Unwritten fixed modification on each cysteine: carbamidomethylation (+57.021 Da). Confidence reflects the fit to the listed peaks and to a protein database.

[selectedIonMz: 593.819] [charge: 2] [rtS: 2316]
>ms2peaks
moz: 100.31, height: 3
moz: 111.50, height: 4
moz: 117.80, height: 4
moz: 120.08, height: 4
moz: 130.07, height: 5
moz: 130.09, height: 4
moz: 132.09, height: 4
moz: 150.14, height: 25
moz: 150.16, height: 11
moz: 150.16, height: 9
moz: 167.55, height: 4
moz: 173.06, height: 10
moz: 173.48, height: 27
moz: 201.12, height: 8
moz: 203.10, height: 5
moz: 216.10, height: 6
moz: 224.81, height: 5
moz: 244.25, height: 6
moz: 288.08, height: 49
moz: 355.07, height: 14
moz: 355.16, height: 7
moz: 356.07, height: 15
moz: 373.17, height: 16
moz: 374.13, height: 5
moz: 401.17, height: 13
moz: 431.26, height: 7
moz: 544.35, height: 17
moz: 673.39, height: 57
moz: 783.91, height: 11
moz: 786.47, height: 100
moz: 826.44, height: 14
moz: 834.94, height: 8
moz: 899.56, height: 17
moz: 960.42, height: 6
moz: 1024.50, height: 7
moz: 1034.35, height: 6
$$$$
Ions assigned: y1-NH3 130.09 | b2 173.06 | b3 288.08 | a4 373.17 | b4 401.17 | y4 431.26 | y5 544.35 | y6 673.39 | y7 786.47 | y8 899.56
Top hit: DGDIIEINAVK - high, 99%
Mods: none; Formula: C51H87N13O19; Matched intensity: 56%; Bond coverage: 6 of 10; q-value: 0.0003; Organism: Schizosaccharomyces japonicus; Residues whose order the peaks leave open: D1-G2, N8-K11

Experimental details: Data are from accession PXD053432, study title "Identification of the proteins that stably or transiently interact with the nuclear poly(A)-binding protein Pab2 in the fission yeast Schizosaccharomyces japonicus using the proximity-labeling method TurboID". The sample was obtained from Schizosaccharomyces japonicus. Conditions of this sample: material: vegetative cells; genotype: Pab2-TurboID fusion; treatment: bait: Pab2-TurboID proximity labeling; extract: streptavidin enrichment of biotinylated proteins. The digest was prepared with trypsin. The measurements used Orbitrap Fusion as the mass spectrometer and HCD for fragmentation.